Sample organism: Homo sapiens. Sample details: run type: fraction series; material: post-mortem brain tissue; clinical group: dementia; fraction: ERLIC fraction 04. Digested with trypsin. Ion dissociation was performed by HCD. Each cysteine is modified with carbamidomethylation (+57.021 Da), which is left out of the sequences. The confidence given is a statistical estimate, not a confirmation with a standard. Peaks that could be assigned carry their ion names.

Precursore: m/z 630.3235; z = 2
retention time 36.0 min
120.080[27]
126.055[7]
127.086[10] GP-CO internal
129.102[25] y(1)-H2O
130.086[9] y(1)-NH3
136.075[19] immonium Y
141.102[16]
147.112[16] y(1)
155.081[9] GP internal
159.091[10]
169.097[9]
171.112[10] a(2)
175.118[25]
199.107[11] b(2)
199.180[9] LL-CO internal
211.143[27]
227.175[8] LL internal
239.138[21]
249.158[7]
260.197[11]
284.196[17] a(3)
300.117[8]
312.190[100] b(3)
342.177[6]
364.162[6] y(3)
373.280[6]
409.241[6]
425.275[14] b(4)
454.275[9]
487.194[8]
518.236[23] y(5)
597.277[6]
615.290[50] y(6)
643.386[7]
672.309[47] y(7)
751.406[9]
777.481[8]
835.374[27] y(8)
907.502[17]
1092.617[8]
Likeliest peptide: (ac)-GVLLYGPPGCGK
Estimated confidence: firm, 99%
PTMs: acetylation on the N-terminus; Chemical formula: C57H90N14O16S; Calculated mass: 1258.6380 Da; Mass error: -4.4 ppm; Cleavages seen: 8 of 11; Source protein: Outer mitochondrial transmembrane helix translocase (ATAD1, Q8NBU5); Residues: 128-139; Species: Homo sapiens; Observed mass: 1258.632 Da